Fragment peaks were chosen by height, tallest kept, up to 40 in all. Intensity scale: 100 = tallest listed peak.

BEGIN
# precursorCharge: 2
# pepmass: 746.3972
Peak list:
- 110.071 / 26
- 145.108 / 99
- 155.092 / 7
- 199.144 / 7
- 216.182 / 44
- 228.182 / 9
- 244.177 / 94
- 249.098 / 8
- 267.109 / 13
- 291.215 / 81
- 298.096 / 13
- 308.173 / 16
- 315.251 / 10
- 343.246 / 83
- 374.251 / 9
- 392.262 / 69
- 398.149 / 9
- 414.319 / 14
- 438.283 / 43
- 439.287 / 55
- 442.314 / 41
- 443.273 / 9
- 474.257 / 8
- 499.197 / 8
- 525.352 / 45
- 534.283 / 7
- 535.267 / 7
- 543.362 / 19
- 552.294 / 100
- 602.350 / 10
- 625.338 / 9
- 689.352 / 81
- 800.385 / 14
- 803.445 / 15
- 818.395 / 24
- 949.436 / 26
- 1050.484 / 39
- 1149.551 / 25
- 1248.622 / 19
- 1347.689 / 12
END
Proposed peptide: (itraq4)-VVVTMEHC(cam)TK(itraq4)
Conf.: 0.99
Also possible: none
Modifications: an iTRAQ 4-plex tag on the N-terminus, carbamidomethylation on C8 and an iTRAQ 4-plex tag on K10; Cleavages seen: 9 of 9; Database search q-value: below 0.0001; Measured neutral mass: 1490.780 Da; Order not shown by the fragments: none
Peaks accounted for: Imm-H 110.071; tag ion 145.108; internal VV 199.144; a_1 216.182; b_1 244.177; internal EH-18 249.098; internal EH 267.109; y_1 291.215; internal HC(cam) 298.096; a_2 315.251; b_2 343.246; y_2-18 374.251; y_2 392.262; internal MEH 398.149; a_3 414.319; b_3 442.314; internal TMEH 499.197; b_4-18 525.352; y_3-18 534.283; y_3-17 535.267; b_4 543.362; y_3 552.294; y_4 689.352; y_5-18 800.385; b_6 803.445; y_5 818.395; y_6 949.436; y_7 1050.484; y_8 1149.551; y_9 1248.622

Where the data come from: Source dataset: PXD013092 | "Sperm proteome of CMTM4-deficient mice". Organism of origin: Mus musculus. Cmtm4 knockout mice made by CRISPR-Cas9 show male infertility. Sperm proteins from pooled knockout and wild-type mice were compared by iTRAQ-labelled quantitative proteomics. Experimental condition: material: sperm; itraq mix: Cmtm4 knockout and wild type. Proteins were cut into peptides with trypsin. The instrument used was Q Exactive.